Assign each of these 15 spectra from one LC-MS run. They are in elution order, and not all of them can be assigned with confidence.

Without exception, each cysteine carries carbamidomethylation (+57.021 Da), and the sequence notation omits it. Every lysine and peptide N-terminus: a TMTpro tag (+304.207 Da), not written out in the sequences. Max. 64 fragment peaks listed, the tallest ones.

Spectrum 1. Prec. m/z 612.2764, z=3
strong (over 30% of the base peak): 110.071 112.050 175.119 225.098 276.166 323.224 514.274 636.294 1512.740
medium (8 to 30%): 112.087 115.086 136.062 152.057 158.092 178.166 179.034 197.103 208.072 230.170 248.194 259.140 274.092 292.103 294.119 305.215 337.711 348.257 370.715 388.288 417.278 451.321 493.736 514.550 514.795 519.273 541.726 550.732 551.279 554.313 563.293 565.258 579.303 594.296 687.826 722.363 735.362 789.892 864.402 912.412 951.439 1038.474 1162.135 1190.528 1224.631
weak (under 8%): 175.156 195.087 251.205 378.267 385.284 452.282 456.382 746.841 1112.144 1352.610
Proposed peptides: {"S[+79.9663]HSTSSEVASSDTR": "tentative, 55%", "SHS[+79.9663]TSSEVASSDTR": "speculative, 35%", "SHST[+79.9663]SSEVASSDTR": "speculative, 5%"}
Same sequence; the site is what is uncertain.
What each peak is for the first candidate:
| m/z | ion |
|---|---|
| 276.17 | y2+ |
| 175.12 | y1+ |
| 110.07 | Imm-H |
| 636.29 | y6+ |
| 565.26 | y5+ |
| 735.36 | y7+ |
| 864.40 | y8+ |
| 112.09 | Imm-R-NH3 |
| 951.44 | y9+ |
| 305.22 | whole tag |
| 158.09 | y1-NH3+ |
| 551.28 | b8-H3PO4++ |
| 541.73 | b7-H2O++ |
| 1038.47 | y10+ |
| 550.73 | b7++ |
| 259.14 | y2-NH3+ |

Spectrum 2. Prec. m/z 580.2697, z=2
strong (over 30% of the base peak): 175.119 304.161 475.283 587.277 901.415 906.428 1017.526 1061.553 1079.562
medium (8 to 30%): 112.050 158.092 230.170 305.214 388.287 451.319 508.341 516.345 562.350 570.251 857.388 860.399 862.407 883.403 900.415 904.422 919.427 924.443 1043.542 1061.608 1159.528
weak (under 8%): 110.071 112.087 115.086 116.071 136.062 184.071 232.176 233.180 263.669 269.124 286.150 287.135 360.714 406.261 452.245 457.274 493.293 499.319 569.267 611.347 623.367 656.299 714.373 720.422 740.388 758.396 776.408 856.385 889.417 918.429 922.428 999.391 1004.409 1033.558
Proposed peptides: {"TS[+79.9663]PGEER": "good, 95%"}
What each peak is:
| m/z | ion |
|---|---|
| 587.28 | y5+ |
| 475.28 | b2-H3PO4+ |
| 175.12 | y1+ |
| 304.16 | y2+ |
| 1159.53 | precursor+ |
| 305.21 | whole tag |
| 158.09 | y1-NH3+ |
| 570.25 | y5-NH3+ |
| 112.09 | Imm-R-NH3 |
| 406.26 | b1+ |
| 758.40 | b5-H3PO4+ |
| 569.27 | y5-H2O+ |
| 287.14 | y2-NH3+ |
| 286.15 | y2-H2O+ |
| 656.30 | y6-H3PO4+ |

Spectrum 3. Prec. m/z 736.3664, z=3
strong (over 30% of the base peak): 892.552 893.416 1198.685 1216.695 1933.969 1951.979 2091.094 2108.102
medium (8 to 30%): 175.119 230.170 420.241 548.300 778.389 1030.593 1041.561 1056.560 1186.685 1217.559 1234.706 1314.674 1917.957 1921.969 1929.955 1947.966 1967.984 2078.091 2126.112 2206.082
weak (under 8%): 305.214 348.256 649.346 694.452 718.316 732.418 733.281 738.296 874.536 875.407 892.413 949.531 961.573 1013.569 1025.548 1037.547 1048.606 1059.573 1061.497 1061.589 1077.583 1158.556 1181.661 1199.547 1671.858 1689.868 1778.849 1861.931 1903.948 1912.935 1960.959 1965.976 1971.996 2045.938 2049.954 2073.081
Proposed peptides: {"DQTEDPASS[+79.9663]PTSKR": "good, 95%"}
What each peak is:
| m/z | ion |
|---|---|
| 893.42 | b5+ |
| 1216.70 | y9-H3PO4+ |
| 892.55 | y5+ |
| 420.24 | b1+ |
| 1314.67 | y9+ |
| 175.12 | y1+ |
| 778.39 | b4+ |
| 1217.56 | b9-H3PO4+ |
| 548.30 | b2+ |
| 1061.50 | b7+ |
| 649.35 | b3+ |
| 961.57 | y6-H3PO4+ |
| 1048.61 | y7-H3PO4+ |
| 694.45 | y3+ |
| 305.21 | whole tag |
| 874.54 | y5-H2O+ |
| 875.41 | b5-H2O+ |
| 1689.87 | y13-H3PO4+ |

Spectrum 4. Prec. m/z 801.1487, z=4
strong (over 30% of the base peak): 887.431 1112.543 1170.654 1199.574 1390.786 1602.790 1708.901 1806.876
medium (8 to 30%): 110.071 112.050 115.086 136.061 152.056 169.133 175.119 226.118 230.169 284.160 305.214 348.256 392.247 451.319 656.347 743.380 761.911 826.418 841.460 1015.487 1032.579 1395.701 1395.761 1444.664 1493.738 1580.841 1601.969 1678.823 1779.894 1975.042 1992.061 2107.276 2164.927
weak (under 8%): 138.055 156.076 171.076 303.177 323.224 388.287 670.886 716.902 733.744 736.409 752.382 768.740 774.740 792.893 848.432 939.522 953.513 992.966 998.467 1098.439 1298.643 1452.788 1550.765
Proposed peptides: {"SPS[+79.9663]QQRLSPQGQQPVSPQSGSPQQQR": "tentative, 60%", "SPSQQRLS[+79.9663]PQGQQPVSPQSGSPQQQR": "speculative, 35%"}
Same sequence; the site is what is uncertain.
What each peak is for the first candidate:
| m/z | ion |
|---|---|
| 1112.54 | y10+ |
| 887.43 | y8+ |
| 1806.88 | b13+ |
| 1708.90 | b13-H3PO4+ |
| 1170.65 | b8-H3PO4+ |
| 1199.57 | y11+ |
| 1493.74 | b10+ |
| 1678.82 | b12+ |
| 1580.84 | b12-H3PO4+ |
| 656.35 | y5+ |
| 175.12 | y1+ |
| 1992.06 | b16-H3PO4+ |
| 392.25 | b1+ |
| 226.12 | internal PQ |
| 305.21 | whole tag |
| 1395.76 | b10-H3PO4+ |
| 1015.49 | y9+ |
| 284.16 | internal PVS |
| 743.38 | y6+ |
| 1395.70 | y13+ |
| 1550.77 | b11+ |
| 1298.64 | y12+ |
| 303.18 | y2+ |
| 1452.79 | b11-H3PO4+ |
| 998.47 | y9-NH3+ |

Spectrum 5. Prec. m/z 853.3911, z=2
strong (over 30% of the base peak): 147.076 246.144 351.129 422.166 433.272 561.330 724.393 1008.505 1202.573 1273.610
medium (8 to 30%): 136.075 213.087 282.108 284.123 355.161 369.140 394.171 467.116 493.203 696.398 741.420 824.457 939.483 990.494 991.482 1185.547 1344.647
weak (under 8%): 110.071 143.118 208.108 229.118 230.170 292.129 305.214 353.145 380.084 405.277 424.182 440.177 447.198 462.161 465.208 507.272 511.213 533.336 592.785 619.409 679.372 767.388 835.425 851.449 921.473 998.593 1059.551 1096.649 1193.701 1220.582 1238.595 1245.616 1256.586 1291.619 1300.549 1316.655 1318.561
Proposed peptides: {"QQYQSS[+79.9663]PDAAVQ": "firm, 98%"}
What each peak is:
| m/z | ion |
|---|---|
| 147.08 | y1+ |
| 724.39 | b3+ |
| 1008.51 | b6-H3PO4+ |
| 561.33 | b2+ |
| 246.14 | y2+ |
| 433.27 | b1+ |
| 939.48 | b5+ |
| 213.09 | internal PD |
| 284.12 | internal PDA |
| 136.08 | Imm-Y |
| 696.40 | a3+ |
| 355.16 | internal PDAA |
| 467.12 | internal SS[+79.9663]PD |
| 835.43 | b4-NH3+ |
| 1318.56 | b8+ |
| 292.13 | internal QY |
| 229.12 | y2-NH3+ |
| 533.34 | a2+ |
| 1300.55 | b8-H2O+ |
| 405.28 | a1+ |
| 305.21 | whole tag |
| 1291.62 | b9-H3PO4+ |
| 1220.58 | b8-H3PO4+ |
| 380.08 | internal S[+79.9663]PD |
| 921.47 | b5-H2O+ |

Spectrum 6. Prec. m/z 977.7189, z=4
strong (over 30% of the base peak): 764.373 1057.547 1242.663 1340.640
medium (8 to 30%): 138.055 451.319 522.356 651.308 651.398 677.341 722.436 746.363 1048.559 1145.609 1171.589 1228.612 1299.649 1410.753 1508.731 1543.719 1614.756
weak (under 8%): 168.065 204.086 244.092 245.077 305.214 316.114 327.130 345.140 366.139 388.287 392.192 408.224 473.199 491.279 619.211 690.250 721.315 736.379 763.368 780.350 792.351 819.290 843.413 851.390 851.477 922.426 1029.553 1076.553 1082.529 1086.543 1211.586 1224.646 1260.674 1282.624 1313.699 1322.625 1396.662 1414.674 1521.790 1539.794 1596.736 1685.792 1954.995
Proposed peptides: {"GEGESPPVNGADEAAGATGDAIEPAPPS[+79.9663]QEAEAK": "firm, 99%"}
What each peak is:
| m/z | ion |
|---|---|
| 1242.66 | y9-H3PO4+ |
| 1340.64 | y9+ |
| 764.37 | b5+ |
| 1057.55 | b8+ |
| 1410.75 | y11-H3PO4+ |
| 677.34 | b4+ |
| 746.36 | b5-H2O+ |
| 1508.73 | y11+ |
| 522.36 | y2+ |
| 451.32 | y1+ |
| 722.44 | y4+ |
| 1048.56 | y7-H3PO4+ |
| 1228.61 | b10+ |
| 1171.59 | b9+ |
| 651.40 | y3+ |
| 1299.65 | b11+ |
| 1614.76 | b14+ |
| 1543.72 | b13+ |
| 1145.61 | y8-H3PO4+ |
| 843.41 | b6-H2O+ |
| 851.48 | y5+ |
| 1282.62 | b11-NH3+ |
| 1414.67 | b12+ |
| 1596.74 | b14-H2O+ |
| 1685.79 | b15+ |
| 1313.70 | y10-H3PO4+ |
| 491.28 | b2+ |
| 1211.59 | b10-NH3+ |
| 1029.55 | a8+ |
| 345.14 | internal ATGD |
| 408.22 | internal PPVN |
| 736.38 | a5+ |
| 1322.63 | y9-H2O+ |
| 316.11 | internal EGE |
| 619.21 | internal PPS[+79.9663]QE |
| 244.09 | internal GAD |
| 1539.79 | y12-H3PO4+ |
| 305.21 | whole tag |
| 245.08 | internal DE |
| 1396.66 | b12-H2O+ |
| 690.25 | internal PPS[+79.9663]QEA |

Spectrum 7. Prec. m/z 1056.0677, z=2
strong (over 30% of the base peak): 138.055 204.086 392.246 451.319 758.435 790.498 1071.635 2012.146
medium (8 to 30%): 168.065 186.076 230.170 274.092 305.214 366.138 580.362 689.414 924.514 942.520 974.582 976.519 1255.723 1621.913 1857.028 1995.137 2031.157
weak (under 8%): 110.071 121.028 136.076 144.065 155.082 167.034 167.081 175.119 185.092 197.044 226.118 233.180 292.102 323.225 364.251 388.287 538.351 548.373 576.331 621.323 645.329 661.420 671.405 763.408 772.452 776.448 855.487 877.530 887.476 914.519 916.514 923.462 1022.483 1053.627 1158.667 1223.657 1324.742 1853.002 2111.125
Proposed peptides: {"SPSLS[+79.9663]PSPPSPIEK": "firm, 99%"}
What each peak is:
| m/z | ion |
|---|---|
| 1071.64 | y7+ |
| 758.44 | b5-H3PO4+ |
| 790.50 | y4+ |
| 392.25 | b1+ |
| 451.32 | y1+ |
| 942.52 | b7-H3PO4+ |
| 1255.72 | y9+ |
| 1621.91 | y13-H3PO4+ |
| 305.21 | whole tag |
| 974.58 | y6+ |
| 580.36 | y2+ |
| 689.41 | b4+ |
| 576.33 | b3+ |
| 877.53 | y5+ |
| 2111.13 | precursor+ |
| 1022.48 | b7-H2O+ |
| 1158.67 | y8+ |
| 1223.66 | b10-H3PO4+ |
| 661.42 | a4+ |
| 167.08 | internal PS-H2O |
| 1053.63 | y7-H2O+ |
| 364.25 | a1+ |
| 185.09 | internal PS |
| 1324.74 | y10-H3PO4+ |
| 621.32 | internal PPSPIE |
| 671.41 | b4-H2O+ |
| 855.49 | b6-H3PO4+ |

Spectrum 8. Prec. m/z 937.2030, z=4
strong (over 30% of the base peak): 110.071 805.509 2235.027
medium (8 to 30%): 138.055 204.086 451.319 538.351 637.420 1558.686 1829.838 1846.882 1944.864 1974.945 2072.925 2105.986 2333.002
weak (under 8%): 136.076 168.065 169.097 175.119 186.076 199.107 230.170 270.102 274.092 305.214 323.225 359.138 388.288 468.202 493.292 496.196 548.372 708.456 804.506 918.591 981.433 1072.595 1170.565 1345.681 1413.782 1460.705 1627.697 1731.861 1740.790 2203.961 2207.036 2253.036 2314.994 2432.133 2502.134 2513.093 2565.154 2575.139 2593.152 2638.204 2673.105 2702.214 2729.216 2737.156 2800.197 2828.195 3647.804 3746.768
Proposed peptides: {"STPS[+79.9663]WQRSEDSLADQMEPTCHLPAVSK": "tentative, 60%", "STPSWQRS[+79.9663]EDSLADQMEPTCHLPAVSK": "speculative, 35%"}
Same sequence; the site is what is uncertain.
What each peak is for the first candidate:
| m/z | ion |
|---|---|
| 805.51 | y5+ |
| 2235.03 | b17-H3PO4+ |
| 110.07 | Imm-H |
| 2333.00 | b17+ |
| 538.35 | y2+ |
| 1846.88 | b14-H3PO4+ |
| 1974.95 | b15-H3PO4+ |
| 451.32 | y1+ |
| 2072.93 | b15+ |
| 1944.86 | b14+ |
| 2105.99 | b16-H3PO4+ |
| 637.42 | y3+ |
| 1558.69 | b10+ |
| 1829.84 | b13+ |
| 1740.79 | b12-H2O+ |
| 918.59 | y6+ |
| 2203.96 | b16+ |
| 2593.15 | b20-H3PO4+ |
| 2828.20 | b21+ |
| 708.46 | y4+ |
| 1460.71 | b10-H3PO4+ |
| 2314.99 | b17-H2O+ |
| 1731.86 | b13-H3PO4+ |
| 169.10 | internal PA |
| 2513.09 | b19-H2O+ |
| 305.21 | whole tag |
| 2800.20 | a21+ |
| 493.29 | b2+ |
| 1413.78 | y10+ |
| 199.11 | internal TP |
| 1345.68 | b9-H3PO4+ |
| 496.20 | internal PTCH |
| 359.14 | internal PTC |
| 1627.70 | b11-H2O+ |
| 2673.11 | b20-H2O+ |

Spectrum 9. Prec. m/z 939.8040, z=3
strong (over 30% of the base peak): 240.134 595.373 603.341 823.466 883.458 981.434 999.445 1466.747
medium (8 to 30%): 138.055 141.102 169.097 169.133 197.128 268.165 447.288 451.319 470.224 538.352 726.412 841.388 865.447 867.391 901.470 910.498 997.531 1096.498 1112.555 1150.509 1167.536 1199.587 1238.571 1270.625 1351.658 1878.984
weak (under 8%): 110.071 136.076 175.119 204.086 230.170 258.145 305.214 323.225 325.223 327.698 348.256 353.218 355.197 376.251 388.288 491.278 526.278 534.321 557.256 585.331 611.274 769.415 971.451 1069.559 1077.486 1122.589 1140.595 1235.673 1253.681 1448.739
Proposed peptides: {"AASS[+79.9663]PSNPAALPVASDSSPMGSK": "firm, 98%"}
What each peak is:
| m/z | ion |
|---|---|
| 823.47 | y5+ |
| 999.45 | b7+ |
| 1466.75 | y12+ |
| 240.13 | internal PAA |
| 603.34 | b4-H3PO4+ |
| 595.37 | y3+ |
| 981.43 | b7-H2O+ |
| 169.10 | internal PA |
| 1238.57 | b10+ |
| 451.32 | y1+ |
| 997.53 | y7+ |
| 910.50 | y6+ |
| 901.47 | b7-H3PO4+ |
| 169.13 | internal PV-CO |
| 1167.54 | b9+ |
| 1199.59 | y9+ |
| 1096.50 | b8+ |
| 141.10 | internal PA-CO |
| 1270.63 | y10+ |
| 1351.66 | b11+ |
| 867.39 | b6-H2O+ |
| 268.17 | internal PVA |
| 538.35 | y2+ |
| 447.29 | b2+ |
| 197.13 | internal PV |
| 1112.56 | y8+ |
| 726.41 | y4+ |
| 1150.51 | b9-NH3+ |
| 470.22 | internal PVASD |
| 376.25 | b1+ |
| 305.21 | whole tag |
| 1140.60 | b10-H3PO4+ |
| 1069.56 | b9-H3PO4+ |
| 258.15 | internal VAS |
| 534.32 | b3+ |
| 355.20 | y4-NH3++ |
| 348.26 | a1+ |
| 1253.68 | b11-H3PO4+ |
| 971.45 | a7+ |
| 353.22 | internal PAAL |
| 557.26 | internal PVASDS |

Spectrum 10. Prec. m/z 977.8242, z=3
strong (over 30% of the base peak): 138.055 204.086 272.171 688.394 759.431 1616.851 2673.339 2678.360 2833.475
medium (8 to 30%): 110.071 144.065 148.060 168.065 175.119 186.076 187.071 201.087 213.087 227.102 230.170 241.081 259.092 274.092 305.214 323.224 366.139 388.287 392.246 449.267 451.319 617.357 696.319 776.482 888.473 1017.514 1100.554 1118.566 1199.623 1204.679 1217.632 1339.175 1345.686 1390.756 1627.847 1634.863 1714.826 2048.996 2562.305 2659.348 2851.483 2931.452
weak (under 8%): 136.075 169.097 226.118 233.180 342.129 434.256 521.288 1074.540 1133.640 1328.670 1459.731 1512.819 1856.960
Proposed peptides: {"SGPAAAEETVPEWASCLKS[+79.9663]PR": "good, 95%"}
What each peak is:
| m/z | ion |
|---|---|
| 1616.85 | y11-H3PO4+ |
| 688.39 | b5+ |
| 272.17 | y2+ |
| 759.43 | b6+ |
| 1217.63 | b10+ |
| 1118.57 | b9+ |
| 617.36 | b4+ |
| 888.47 | b7+ |
| 2931.45 | precursor+ |
| 305.21 | whole tag |
| 1714.83 | y11+ |
| 175.12 | y1+ |
| 1017.51 | b8+ |
| 259.09 | internal EE |
| 2562.31 | b19-H3PO4+ |
| 1199.62 | b10-H2O+ |
| 1100.55 | b9-H2O+ |
| 241.08 | internal EE-H2O |
| 392.25 | b1+ |
| 1204.68 | y8-H3PO4+ |
| 1390.76 | y9-H3PO4+ |
| 449.27 | b2+ |
| 227.10 | internal PE |
| 2659.35 | b20-H3PO4+ |
| 201.09 | internal AE |
| 226.12 | internal GPA |
| 1133.64 | y7-H3PO4+ |
| 169.10 | internal PA |

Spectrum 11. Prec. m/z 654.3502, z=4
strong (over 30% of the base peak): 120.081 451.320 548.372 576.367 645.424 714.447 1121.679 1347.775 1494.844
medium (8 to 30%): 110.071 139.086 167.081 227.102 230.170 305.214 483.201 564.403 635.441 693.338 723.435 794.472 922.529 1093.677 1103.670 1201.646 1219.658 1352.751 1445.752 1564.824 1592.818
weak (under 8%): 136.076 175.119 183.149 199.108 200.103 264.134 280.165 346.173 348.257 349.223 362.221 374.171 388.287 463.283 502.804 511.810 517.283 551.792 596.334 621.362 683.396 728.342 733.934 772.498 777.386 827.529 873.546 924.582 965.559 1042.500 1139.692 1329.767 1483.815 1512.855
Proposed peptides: {"S[+79.9663]KESVPEFPLS[+79.9663]PPK": "good, 85%", "SKES[+79.9663]VPEFPLS[+79.9663]PPK": "speculative, 10%"}
Same sequence; the site is what is uncertain.
What each peak is for the first candidate:
| m/z | ion |
|---|---|
| 548.37 | y2+ |
| 120.08 | Imm-F |
| 1347.78 | b7-H3PO4+ |
| 714.45 | y4-H3PO4+ |
| 645.42 | y3+ |
| 1121.68 | b5-H3PO4+ |
| 1494.84 | b8-H3PO4+ |
| 451.32 | y1+ |
| 1445.75 | b7+ |
| 1201.65 | b5-H2O+ |
| 227.10 | internal PE |
| 1592.82 | b8+ |
| 1219.66 | b5+ |
| 305.21 | whole tag |
| 1564.82 | a8+ |
| 924.58 | y6-H3PO4+ |
| 551.79 | b4-H2O++ |
| 374.17 | internal PEF |
| 827.53 | y5-H3PO4+ |
| 199.11 | internal PE-CO |
| 511.81 | b4-H3PO4++ |
| 517.28 | b3++ |

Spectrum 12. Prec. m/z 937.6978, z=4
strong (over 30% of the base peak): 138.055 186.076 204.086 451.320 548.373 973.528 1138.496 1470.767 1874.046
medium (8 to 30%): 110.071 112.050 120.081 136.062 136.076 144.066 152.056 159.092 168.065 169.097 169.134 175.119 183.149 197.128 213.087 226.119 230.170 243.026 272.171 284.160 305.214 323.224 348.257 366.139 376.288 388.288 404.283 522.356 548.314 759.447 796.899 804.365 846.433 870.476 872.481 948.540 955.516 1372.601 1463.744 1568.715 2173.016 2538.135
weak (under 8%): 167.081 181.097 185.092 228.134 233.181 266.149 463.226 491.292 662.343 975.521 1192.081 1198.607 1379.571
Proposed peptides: {"WGPPQVDGGS[+79.9663]PISCYAVEMTPADKDEPR": "good, 90%"}
What each peak is:
| m/z | ion |
|---|---|
| 136.08 | Imm-Y |
| 175.12 | y1+ |
| 2173.02 | y16+ |
| 305.21 | whole tag |
| 548.31 | b2+ |
| 870.48 | b5+ |
| 272.17 | y2+ |
| 1463.74 | y10+ |
| 159.09 | Imm-W |
| 796.90 | y11++ |
| 846.43 | y12++ |
| 948.54 | y5+ |
| 1198.61 | b9+ |
| 491.29 | b1+ |
| 1192.08 | y18++ |

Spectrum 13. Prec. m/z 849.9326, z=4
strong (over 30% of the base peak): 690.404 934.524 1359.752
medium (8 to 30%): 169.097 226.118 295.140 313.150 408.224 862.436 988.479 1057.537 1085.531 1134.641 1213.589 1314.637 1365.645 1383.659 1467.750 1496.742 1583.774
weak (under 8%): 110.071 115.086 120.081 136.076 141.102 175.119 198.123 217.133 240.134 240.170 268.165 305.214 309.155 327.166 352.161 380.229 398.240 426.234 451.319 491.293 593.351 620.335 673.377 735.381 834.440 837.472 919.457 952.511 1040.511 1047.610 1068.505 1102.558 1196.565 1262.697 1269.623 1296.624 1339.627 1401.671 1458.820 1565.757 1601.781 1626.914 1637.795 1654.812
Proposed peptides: {"WENQGS[+79.9663]PQTSLSAPAVPQSLPFPPALHR": "firm, 98%"}
What each peak is:
| m/z | ion |
|---|---|
| 934.52 | y8+ |
| 1359.75 | y12+ |
| 690.40 | y6+ |
| 988.48 | b6-H3PO4+ |
| 1213.59 | b8-H3PO4+ |
| 226.12 | internal PQ |
| 295.14 | internal PQS-H2O |
| 862.44 | b4+ |
| 313.15 | internal PQS |
| 1134.64 | y10+ |
| 1314.64 | b9-H3PO4+ |
| 169.10 | internal AP |
| 1085.53 | b7-H3PO4+ |
| 620.34 | b2+ |
| 1626.91 | y15+ |
| 268.17 | internal PAV |
| 491.29 | b1+ |
| 1047.61 | y9+ |
| 426.23 | internal PQSL |
| 120.08 | Imm-F |
| 593.35 | y5+ |
| 837.47 | y7+ |
| 141.10 | internal AP-CO |
| 327.17 | internal PQT |
| 673.38 | y6-NH3+ |
| 175.12 | y1+ |
| 919.46 | b5+ |
| 309.16 | internal PQT-H2O |
| 198.12 | internal PQ-CO |
| 1401.67 | b10-H3PO4+ |
| 1262.70 | y11+ |
| 110.07 | Imm-H |
| 1601.78 | b12-H3PO4+ |
| 834.44 | a4+ |
| 240.13 | internal APA |
| 305.21 | whole tag |
| 1458.82 | y13+ |

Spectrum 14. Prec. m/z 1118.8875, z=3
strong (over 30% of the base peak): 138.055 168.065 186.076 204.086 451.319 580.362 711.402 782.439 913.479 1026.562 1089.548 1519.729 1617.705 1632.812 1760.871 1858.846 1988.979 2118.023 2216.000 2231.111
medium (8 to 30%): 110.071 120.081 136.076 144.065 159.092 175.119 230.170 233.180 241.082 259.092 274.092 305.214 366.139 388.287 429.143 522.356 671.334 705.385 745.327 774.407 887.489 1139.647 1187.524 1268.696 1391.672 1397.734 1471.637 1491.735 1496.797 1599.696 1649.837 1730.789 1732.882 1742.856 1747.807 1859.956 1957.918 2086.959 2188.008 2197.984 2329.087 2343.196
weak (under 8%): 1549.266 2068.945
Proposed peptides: {"REDS[+79.9663]LSDSSQQLQVEELLMAMEK": "fair, 65%", "REDSLS[+79.9663]DSSQQLQVEELLMAMEK": "speculative, 25%"}
Same sequence; the site is what is uncertain.
What each peak is for the first candidate:
| m/z | ion |
|---|---|
| 913.48 | y5+ |
| 782.44 | y4+ |
| 451.32 | y1+ |
| 2118.02 | b16-H3PO4+ |
| 1760.87 | b13-H3PO4+ |
| 711.40 | y3+ |
| 2216.00 | b16+ |
| 1858.85 | b13+ |
| 580.36 | y2+ |
| 1519.73 | b11-H3PO4+ |
| 1026.56 | y6+ |
| 2231.11 | b17-H3PO4+ |
| 1617.71 | b11+ |
| 1988.98 | b15-H3PO4+ |
| 1632.81 | b12-H3PO4+ |
| 1089.55 | b7-H3PO4+ |
| 705.39 | b3+ |
| 1730.79 | b12+ |
| 2086.96 | b15+ |
| 1187.52 | b7+ |
| 1139.65 | y7+ |
| 1391.67 | b10-H3PO4+ |
| 1957.92 | b14+ |
| 305.21 | whole tag |
| 774.41 | b4-H3PO4+ |
| 887.49 | b5-H3PO4+ |
| 1397.73 | y9+ |
| 2329.09 | b17+ |
| 2197.98 | b16-H2O+ |
| 1268.70 | y8+ |
| 1471.64 | b10-H2O+ |
| 259.09 | internal EE |
| 1496.80 | y10+ |
| 2188.01 | a16+ |
| 745.33 | b10++ |
| 241.08 | internal EE-H2O |
| 1599.70 | b11-H2O+ |
| 2068.95 | b15-H2O+ |

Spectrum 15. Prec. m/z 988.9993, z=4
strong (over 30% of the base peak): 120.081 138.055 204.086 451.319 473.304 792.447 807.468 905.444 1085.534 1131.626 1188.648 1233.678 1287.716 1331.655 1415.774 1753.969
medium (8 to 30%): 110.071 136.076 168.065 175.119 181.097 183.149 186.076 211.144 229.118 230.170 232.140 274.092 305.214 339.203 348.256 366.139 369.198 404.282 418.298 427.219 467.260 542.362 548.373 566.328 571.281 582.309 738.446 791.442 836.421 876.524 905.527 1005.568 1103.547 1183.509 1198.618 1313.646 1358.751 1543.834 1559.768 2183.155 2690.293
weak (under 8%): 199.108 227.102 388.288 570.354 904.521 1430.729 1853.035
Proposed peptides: {"VS[+79.9663]PPAS[+79.9663]PTLDVELGSGEVPLQGAVGPELPLGGVHGR": "firm, 99%"}
What each peak is:
| m/z | ion |
|---|---|
| 1753.97 | y18+ |
| 1188.65 | y12+ |
| 792.45 | y8+ |
| 1331.66 | b10-H3PO4+ |
| 905.44 | b6-H3PO4+ |
| 1415.77 | y15+ |
| 473.30 | b2-H3PO4+ |
| 1131.63 | y11+ |
| 1287.72 | y13+ |
| 2183.16 | y23+ |
| 836.42 | b5+ |
| 339.20 | internal PLQ |
| 427.22 | internal PTLD |
| 1183.51 | b8-H2O+ |
| 1559.77 | b12-H3PO4+ |
| 905.53 | y9+ |
| 582.31 | y6+ |
| 1103.55 | b8-H3PO4+ |
| 467.26 | internal PLQGA |
| 1543.83 | y16+ |
| 181.10 | internal PT-H2O |
| 738.45 | b5-H3PO4+ |
| 566.33 | internal PLQGAV |
| 175.12 | y1+ |
| 110.07 | Imm-H |
| 305.21 | whole tag |
| 404.28 | b1+ |
| 369.20 | y3+ |
| 232.14 | y2+ |
| 1358.75 | y14+ |
| 183.15 | internal PL-CO |
| 229.12 | internal LD |
| 571.28 | b2+ |
| 211.14 | internal PL |
| 1853.04 | y19+ |
| 227.10 | internal PE |
| 1430.73 | b11-H3PO4+ |
| 199.11 | internal PT |
| 570.35 | b3-H3PO4+ |

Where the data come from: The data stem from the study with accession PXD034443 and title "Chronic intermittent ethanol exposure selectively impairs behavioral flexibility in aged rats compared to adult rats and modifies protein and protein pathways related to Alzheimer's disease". organism=Rattus norvegicus. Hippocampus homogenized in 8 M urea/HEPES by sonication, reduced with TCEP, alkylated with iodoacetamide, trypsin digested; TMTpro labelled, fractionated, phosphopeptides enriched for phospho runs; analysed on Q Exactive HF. Conditions of this sample: material: hippocampus; time: aged (70 weeks old at start); extract: phosphopeptide enrichment; tmt mix: ethanol gavage and water gavage rats; fraction: 11. Cleaved with trypsin. The data come from Q Exactive HF.